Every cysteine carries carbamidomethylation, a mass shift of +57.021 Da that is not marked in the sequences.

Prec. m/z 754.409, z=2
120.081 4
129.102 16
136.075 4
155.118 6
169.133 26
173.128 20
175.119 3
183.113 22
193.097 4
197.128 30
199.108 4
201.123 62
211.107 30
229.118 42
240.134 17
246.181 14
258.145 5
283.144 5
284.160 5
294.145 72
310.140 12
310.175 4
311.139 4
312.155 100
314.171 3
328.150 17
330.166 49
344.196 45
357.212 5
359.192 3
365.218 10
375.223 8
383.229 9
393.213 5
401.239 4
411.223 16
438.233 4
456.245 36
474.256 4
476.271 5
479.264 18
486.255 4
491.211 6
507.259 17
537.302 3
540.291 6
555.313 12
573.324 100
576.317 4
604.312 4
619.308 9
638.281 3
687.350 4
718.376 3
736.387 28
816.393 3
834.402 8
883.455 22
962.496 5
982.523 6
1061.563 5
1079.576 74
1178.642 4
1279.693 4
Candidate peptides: {"EVTVPVFYPTEKV": 0.99}
PTMs: none; Formula: C72H110N14O21; Theoretical neutral mass: 1506.7970 Da; Explained intensity: 77%; Cleavages seen: 10 of 12; From protein: Cell surface glycoprotein MUC18 (MCAM, P43121); Precursor neutral mass: 1506.803 Da
Peaks accounted for:
120.081 4 imm. F
129.102 16 unassigned
136.075 4 imm. Y
155.118 6 unassigned
169.133 26 int(VP-CO)
173.128 20 unassigned
175.119 3 unassigned
183.113 22 unassigned
193.097 4 unassigned
197.128 30 int(VP)
199.108 4 int(PT)
201.123 62 a2
211.107 30 b2-H2O
229.118 42 b2
240.134 17 int(EK-H2O)
246.181 14 y2
258.145 5 int(EK)
283.144 5 int(FY-CO)
284.160 5 unassigned
294.145 72 unassigned
310.140 12 int(PTE-H2O)
310.175 4 unassigned
311.139 4 int(FY)
312.155 100 b3-H2O
314.171 3 unassigned
328.150 17 int(PTE)
330.166 49 b3
344.196 45 int(PVF)
357.212 5 y3-H2O
359.192 3 int(TEK)
365.218 10 unassigned
375.223 8 y3
383.229 9 unassigned
393.213 5 unassigned
401.239 4 unassigned
411.223 16 b4-H2O
438.233 4 unassigned
456.245 36 int(PTEK)
474.256 4 unassigned
476.271 5 y4
479.264 18 unassigned
486.255 4 unassigned
491.211 6 int(YPTE)
507.259 17 int(PVFY)
537.302 3 unassigned
540.291 6 y9^2
555.313 12 y5-H2O
573.324 100 y5
576.317 4 unassigned
604.312 4 int(PVFYP)
619.308 9 unassigned
638.281 3 unassigned
687.350 4 b12-NH3^2
718.376 3 y6-H2O
736.387 28 y6
816.393 3 unassigned
834.402 8 unassigned
883.455 22 y7
962.496 5 unassigned
982.523 6 y8
1061.563 5 y9-H2O
1079.576 74 y9
1178.642 4 y10
1279.693 4 y11

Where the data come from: The biological material was derived from Homo sapiens. Sample details: clinical group: histologically normal; time: adult; material: gallbladder; extract: basic reversed-phase peptide fractionation; method: basic reversed-phase fractionation, LTQ Orbitrap Elite; fraction: 13. For these spectra the fragmentation method was HCD.